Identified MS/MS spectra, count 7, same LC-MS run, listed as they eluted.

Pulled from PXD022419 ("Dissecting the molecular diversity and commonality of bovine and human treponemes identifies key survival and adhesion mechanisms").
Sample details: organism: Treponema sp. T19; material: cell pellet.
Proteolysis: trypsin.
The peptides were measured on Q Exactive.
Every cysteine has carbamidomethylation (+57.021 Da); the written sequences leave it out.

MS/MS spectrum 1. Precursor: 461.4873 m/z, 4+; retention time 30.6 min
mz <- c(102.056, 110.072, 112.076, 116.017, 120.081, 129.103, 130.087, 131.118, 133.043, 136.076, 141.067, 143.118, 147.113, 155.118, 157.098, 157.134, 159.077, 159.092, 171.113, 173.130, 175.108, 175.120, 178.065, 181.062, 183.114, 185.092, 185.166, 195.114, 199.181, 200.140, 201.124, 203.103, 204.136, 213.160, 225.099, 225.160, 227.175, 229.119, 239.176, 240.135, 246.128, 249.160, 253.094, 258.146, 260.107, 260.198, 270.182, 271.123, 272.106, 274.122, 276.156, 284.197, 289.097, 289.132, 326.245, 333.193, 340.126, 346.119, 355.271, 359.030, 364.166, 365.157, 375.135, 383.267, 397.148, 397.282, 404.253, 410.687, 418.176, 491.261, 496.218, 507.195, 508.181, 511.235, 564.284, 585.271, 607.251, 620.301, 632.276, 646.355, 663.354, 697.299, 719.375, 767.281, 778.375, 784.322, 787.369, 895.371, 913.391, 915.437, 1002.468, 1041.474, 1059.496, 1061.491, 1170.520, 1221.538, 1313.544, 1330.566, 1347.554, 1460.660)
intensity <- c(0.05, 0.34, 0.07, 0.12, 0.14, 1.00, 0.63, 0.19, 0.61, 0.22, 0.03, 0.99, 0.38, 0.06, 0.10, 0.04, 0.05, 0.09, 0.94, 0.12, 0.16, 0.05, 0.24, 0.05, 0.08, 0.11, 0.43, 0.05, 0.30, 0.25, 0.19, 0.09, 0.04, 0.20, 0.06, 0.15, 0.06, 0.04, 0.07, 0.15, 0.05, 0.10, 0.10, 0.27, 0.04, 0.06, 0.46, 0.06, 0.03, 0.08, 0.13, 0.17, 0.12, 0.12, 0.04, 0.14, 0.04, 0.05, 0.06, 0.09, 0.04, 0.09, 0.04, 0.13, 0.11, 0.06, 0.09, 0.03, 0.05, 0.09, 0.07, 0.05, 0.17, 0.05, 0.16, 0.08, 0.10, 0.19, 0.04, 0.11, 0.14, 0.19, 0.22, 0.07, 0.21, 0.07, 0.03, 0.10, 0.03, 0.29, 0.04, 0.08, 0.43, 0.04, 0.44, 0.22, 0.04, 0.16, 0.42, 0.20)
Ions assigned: 147.113 = y1; 276.156 = y2; 404.253 = y3; 564.284 = y4; 663.354 = y5; 778.375 = y6; 915.437 = y7; 1002.468 = y8; 1059.496 = y9; 1460.660 = y12; 787.369 = y13^2; 171.113 = b2; 270.182 = b3; 383.267 = b4; 129.103 = y1-18; 130.087 = y1-17; 258.146 = y2-18; 1041.474 = y9-18; 1170.520 = y10-17; 585.271 = y10-18^2; 1330.566 = y11-17; 143.118 = a2; 355.271 = a4; 185.166 = internal VL-28; 199.181 = internal LL-28; 213.160 = internal VL; 225.099 = internal SH; 227.175 = internal LL; 246.128 = internal LC-28; 253.094 = internal HD; 260.107 = internal VC; 274.122 = internal LC; 284.197 = internal AVL; 289.097 = internal CQ; 289.132 = internal CK; 326.245 = internal VLL; 340.126 = internal SHD; 346.119 = internal CQG; 375.135 = internal DVC; 397.148 = internal GSHD; 397.282 = internal AVLL; 418.176 = internal CKE; 102.056 = imm E; 110.072 = imm H; 133.043 = imm C(cam)
Plausible peptides: {"VAVLLCQGSHDVCKEK": "99%"}

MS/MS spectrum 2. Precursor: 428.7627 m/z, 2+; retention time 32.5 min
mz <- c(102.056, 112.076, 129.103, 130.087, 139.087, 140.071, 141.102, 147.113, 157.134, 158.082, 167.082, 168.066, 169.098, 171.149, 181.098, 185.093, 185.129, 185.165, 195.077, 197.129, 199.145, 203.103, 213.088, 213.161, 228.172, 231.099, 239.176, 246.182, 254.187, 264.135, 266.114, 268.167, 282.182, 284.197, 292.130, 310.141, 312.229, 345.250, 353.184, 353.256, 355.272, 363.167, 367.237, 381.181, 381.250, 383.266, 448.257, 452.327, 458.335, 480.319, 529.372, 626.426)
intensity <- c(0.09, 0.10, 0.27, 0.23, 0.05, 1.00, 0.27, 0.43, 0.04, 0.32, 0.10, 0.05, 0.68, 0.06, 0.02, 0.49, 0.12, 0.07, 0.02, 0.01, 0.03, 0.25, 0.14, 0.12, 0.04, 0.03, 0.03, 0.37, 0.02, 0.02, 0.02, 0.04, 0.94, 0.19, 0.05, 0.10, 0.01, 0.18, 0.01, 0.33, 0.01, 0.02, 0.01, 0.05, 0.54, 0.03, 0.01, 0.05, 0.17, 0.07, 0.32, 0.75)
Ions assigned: 147.113 = y1; 246.182 = y2; 345.250 = y3; 458.335 = y4; 529.372 = y5; 626.426 = y6; 231.099 = b2; 129.103 = y1-18; 130.087 = y1-17; 228.172 = y2-18; 213.088 = b2-18; 310.141 = b3-18; 381.181 = b4-18; 102.056 = a1; 203.103 = a2; 282.182 = internal PAL; 284.197 = internal ALV; 312.229 = internal LVV; 381.250 = internal PALV; 383.266 = internal ALVV; 480.319 = internal PALVV
Plausible peptides: {"ETPALVVK": "99%"}

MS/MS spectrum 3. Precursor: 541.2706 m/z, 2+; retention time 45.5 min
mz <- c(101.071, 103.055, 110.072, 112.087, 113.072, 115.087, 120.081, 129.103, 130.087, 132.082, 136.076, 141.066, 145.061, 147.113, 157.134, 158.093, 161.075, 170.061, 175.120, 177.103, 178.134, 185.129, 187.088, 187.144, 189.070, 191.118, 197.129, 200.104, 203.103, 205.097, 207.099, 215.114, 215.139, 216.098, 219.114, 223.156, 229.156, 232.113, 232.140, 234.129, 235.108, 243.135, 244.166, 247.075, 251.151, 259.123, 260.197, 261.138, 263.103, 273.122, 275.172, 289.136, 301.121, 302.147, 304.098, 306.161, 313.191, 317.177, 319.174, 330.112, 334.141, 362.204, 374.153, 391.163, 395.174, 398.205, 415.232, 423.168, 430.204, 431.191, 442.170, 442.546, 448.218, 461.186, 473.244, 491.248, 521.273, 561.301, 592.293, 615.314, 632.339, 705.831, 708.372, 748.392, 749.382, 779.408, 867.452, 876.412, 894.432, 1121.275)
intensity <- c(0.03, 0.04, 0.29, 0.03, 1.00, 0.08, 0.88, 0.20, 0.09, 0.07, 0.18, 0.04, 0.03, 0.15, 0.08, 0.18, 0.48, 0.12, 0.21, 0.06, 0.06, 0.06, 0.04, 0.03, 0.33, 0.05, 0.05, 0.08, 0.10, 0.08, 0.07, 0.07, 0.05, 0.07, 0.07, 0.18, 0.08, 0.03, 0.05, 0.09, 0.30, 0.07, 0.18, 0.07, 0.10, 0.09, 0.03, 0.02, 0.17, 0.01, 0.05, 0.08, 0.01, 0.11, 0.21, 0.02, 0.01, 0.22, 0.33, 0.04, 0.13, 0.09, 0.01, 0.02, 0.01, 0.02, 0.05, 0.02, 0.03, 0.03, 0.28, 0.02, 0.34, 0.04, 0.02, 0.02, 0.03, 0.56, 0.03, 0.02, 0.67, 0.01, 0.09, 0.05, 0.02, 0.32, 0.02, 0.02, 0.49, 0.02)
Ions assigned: 147.113 = y1; 275.172 = y3; 362.204 = y4; 491.248 = y5; 592.293 = y6; 748.392 = y8; 129.103 = y1-18; 130.087 = y1-17; 306.161 = a2; 120.081 = imm F
Plausible peptides: {"WFGVTESGAK": "90%"}
Likely also present: GMDFAIESGR/2 at m/z 541.75, with 175.120 = y1; 189.070 = b2; 232.140 = y2; 304.098 = b3; 319.174 = y3; 448.218 = y4; 561.301 = y5; 632.339 = y6; 779.408 = y7; 894.432 = y8

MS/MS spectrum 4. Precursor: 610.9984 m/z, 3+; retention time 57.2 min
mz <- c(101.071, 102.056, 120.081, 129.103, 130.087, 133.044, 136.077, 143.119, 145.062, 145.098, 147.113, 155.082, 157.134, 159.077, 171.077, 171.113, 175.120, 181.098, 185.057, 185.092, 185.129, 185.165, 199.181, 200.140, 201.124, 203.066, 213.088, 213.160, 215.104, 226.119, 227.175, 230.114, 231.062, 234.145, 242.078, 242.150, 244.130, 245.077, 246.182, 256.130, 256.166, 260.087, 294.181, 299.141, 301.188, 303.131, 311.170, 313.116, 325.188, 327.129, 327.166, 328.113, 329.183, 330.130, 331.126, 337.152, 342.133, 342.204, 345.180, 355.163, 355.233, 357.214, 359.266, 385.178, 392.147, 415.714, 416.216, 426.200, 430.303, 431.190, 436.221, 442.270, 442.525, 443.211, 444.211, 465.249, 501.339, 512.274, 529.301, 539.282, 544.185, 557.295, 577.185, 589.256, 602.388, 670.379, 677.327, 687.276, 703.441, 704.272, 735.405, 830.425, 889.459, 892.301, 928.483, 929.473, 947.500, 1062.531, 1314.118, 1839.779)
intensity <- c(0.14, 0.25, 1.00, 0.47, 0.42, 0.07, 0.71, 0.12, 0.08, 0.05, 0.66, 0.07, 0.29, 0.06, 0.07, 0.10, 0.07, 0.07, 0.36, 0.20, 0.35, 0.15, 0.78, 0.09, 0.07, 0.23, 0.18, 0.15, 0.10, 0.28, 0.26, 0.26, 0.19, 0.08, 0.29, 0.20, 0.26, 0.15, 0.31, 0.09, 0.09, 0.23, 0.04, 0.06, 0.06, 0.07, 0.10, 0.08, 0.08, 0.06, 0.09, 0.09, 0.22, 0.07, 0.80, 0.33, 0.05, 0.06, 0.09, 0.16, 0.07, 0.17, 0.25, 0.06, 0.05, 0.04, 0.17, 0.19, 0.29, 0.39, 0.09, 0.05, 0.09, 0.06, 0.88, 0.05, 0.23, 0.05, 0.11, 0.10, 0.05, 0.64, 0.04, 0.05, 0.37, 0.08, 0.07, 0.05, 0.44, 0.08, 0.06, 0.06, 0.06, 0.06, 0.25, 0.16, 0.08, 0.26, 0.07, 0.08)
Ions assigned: 147.113 = y1; 246.182 = y2; 359.266 = y3; 430.303 = y4; 501.339 = y5; 602.388 = y6; 703.441 = y7; 947.500 = y9; 1062.531 = y10; 227.175 = b2; 342.204 = b3; 557.295 = b6; 670.379 = b7; 129.103 = y1-18; 130.087 = y1-17; 465.249 = y9-18^2; 539.282 = b6-18; 199.181 = a2; 529.301 = a6; 226.119 = internal TAA-18; 242.078 = internal DSG-18; 242.150 = internal GAL; 244.130 = internal TAA; 256.166 = internal AAL; 260.087 = internal DSG; 329.183 = internal SGAL; 330.130 = internal VDD; 331.126 = internal DSGA; 345.180 = internal TTAA; 355.233 = internal AALV; 357.214 = internal TAAL; 443.211 = internal LVDD; 102.056 = imm E
Plausible peptides: {"IIDSGALVDDETTAALVK": "99%"}

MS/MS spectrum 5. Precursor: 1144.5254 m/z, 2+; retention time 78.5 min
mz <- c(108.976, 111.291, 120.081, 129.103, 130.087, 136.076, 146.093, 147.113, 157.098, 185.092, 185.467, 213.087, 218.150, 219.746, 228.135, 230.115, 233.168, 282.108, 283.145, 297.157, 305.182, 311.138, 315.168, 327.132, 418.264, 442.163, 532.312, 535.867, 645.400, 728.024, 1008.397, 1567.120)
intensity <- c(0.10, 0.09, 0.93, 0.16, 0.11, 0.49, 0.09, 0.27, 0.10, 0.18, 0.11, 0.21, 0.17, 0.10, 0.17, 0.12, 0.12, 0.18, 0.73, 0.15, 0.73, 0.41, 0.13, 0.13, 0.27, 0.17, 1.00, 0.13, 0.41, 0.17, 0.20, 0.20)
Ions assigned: 147.113 = y1; 218.150 = y2; 305.182 = y3; 418.264 = y4; 532.312 = y5; 645.400 = y6; 311.138 = b2; 129.103 = y1-18; 130.087 = y1-17; 283.145 = a2; 157.098 = internal SP-28; 185.092 = internal SP; 213.087 = internal PD; 228.135 = internal IN; 297.157 = internal NLS-18; 315.168 = internal NLS; 327.132 = internal PDN; 120.081 = imm F; 136.076 = imm Y
Plausible peptides: {"YFSPDNDGNEDELFINLSAK": "90%"}

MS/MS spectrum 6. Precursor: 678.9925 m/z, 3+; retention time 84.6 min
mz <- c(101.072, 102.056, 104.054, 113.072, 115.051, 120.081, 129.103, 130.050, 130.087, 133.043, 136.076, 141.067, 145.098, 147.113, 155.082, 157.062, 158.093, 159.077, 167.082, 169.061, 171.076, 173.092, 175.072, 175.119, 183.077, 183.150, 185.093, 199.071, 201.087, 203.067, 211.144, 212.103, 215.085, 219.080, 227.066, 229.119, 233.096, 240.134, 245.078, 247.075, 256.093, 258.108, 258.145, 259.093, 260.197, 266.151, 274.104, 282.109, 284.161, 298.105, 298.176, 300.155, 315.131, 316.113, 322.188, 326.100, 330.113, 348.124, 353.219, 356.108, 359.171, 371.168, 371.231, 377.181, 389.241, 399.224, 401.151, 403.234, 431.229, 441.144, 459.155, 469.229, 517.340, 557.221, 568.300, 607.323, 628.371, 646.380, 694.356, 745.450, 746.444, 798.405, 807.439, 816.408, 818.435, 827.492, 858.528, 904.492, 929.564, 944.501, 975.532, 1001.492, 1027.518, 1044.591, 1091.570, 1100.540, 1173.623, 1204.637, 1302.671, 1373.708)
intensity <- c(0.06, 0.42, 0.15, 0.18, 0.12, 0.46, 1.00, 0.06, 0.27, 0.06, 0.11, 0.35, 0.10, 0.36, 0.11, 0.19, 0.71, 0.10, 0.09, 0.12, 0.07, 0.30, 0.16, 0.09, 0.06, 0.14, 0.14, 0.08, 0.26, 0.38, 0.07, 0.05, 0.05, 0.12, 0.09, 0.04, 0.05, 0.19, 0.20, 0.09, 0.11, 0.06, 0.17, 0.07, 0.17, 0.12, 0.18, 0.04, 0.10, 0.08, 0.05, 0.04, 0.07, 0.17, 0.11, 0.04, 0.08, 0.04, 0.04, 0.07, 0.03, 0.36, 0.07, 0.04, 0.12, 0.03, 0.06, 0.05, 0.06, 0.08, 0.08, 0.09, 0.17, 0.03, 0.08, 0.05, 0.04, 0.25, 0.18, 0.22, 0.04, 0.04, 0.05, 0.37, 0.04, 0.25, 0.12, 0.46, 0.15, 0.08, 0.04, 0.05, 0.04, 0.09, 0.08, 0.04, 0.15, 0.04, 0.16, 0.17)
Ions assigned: 147.113 = y1; 389.241 = y3; 517.340 = y4; 646.380 = y5; 745.450 = y6; 858.528 = y7; 929.564 = y8; 1044.591 = y9; 1173.623 = y10; 1302.671 = y11; 1373.708 = y12; 315.131 = b3; 129.103 = y1-18; 130.087 = y1-17; 258.145 = y2-18; 371.231 = y3-18; 628.371 = y5-18; 169.061 = b2-17; 298.105 = b3-17; 158.093 = a2; 300.155 = internal DAL; 316.113 = internal AED; 330.113 = internal DMT-18; 348.124 = internal DMT; 399.224 = internal DALV; 102.056 = imm E; 104.054 = imm M
Plausible peptides: {"NAEDMTAEEDALVEKLEK": "99%"}

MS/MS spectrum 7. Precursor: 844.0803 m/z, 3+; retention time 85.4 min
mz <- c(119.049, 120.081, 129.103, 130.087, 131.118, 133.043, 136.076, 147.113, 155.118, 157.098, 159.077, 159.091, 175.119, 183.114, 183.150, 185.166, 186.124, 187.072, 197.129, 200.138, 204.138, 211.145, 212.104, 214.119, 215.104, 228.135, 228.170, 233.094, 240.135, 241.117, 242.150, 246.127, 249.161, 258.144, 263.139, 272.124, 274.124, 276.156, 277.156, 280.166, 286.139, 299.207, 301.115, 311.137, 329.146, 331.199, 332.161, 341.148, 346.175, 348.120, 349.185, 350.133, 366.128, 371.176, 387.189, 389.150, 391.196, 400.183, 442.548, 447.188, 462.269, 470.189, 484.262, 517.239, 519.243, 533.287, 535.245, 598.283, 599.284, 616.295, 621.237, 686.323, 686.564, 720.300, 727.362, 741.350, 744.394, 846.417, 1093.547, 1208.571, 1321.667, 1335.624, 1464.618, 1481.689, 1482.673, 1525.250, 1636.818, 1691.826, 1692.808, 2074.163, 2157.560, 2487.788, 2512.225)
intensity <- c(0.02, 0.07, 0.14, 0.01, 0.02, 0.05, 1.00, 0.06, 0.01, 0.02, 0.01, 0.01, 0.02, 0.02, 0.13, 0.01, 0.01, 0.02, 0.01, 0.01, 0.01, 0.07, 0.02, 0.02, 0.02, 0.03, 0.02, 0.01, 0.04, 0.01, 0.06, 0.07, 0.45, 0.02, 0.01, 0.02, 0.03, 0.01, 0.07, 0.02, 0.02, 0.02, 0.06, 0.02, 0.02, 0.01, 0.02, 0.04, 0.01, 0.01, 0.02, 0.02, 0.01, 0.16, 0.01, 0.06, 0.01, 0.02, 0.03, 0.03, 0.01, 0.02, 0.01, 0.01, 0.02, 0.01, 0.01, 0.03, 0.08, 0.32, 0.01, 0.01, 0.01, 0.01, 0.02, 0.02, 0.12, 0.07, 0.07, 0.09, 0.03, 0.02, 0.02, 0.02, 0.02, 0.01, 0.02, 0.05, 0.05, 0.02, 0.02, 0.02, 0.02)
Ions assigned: 147.113 = y1; 276.156 = y2; 519.243 = y4; 616.295 = y5; 744.394 = y6; 1093.547 = y9; 1208.571 = y10; 1321.667 = y11; 1481.689 = y12; 741.350 = y12^2; 1691.826 = y14; 846.417 = y14^2; 277.156 = b2; 391.196 = b4; 129.103 = y1-18; 130.087 = y1-17; 258.144 = y2-18; 387.189 = y3-18; 598.283 = y5-18; 727.362 = y6-17; 249.161 = a2; 157.098 = internal GV; 159.077 = internal DA-28; 183.150 = internal PI-28; 187.072 = internal DA; 211.145 = internal PI; 212.104 = internal PN; 214.119 = internal GGV; 215.104 = internal VD; 228.135 = internal LGG; 228.170 = internal VK; 246.127 = internal IC-28; 263.139 = internal YV; 272.124 = internal GVD; 274.124 = internal IC; 286.139 = internal VDA; 329.146 = internal GGVD; 332.161 = internal AYP; 341.148 = internal PNE; 348.120 = internal DSY-18; 350.133 = internal DAY; 366.128 = internal DSY; 371.176 = internal PIC; 389.150 = internal CID; 447.188 = internal DAYP; 470.189 = internal PNEE; 484.262 = internal PICI; 599.284 = internal PICID; 133.043 = imm C(cam); 136.076 = imm Y
Plausible peptides: {"YLGGVDAYPICIDSYVKPNEEK": "99%"}